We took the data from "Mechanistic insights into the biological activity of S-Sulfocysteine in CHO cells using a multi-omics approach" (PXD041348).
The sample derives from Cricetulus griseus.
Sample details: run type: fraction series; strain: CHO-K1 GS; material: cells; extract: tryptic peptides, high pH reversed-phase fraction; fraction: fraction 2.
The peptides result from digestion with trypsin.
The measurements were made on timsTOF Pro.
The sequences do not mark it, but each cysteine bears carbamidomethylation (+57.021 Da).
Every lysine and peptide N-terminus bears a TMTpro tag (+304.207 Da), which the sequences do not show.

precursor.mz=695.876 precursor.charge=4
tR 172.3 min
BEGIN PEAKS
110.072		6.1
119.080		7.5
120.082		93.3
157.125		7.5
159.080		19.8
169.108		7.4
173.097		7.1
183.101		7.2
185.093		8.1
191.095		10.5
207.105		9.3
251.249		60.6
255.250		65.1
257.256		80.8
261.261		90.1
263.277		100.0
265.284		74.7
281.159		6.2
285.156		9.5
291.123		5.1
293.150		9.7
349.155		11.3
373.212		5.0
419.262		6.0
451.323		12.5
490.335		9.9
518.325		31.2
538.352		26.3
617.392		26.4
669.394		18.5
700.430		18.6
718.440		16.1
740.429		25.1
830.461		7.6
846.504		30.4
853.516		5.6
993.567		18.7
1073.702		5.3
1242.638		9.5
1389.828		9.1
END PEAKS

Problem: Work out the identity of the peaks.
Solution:
Imm-F: 120.082
b1: 419.262
y1: 451.323
a2: 490.335
b2: 518.325
y2: 538.352
b3: 617.392
y3: 669.394
b4-H2O: 700.430
b4: 718.440
y4: 740.429
b5: 846.504
y5: 853.516
b6: 993.567

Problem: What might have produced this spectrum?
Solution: NVVTQFVSSMSASADVLAMSK (confidence 99%)

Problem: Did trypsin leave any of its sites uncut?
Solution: None present.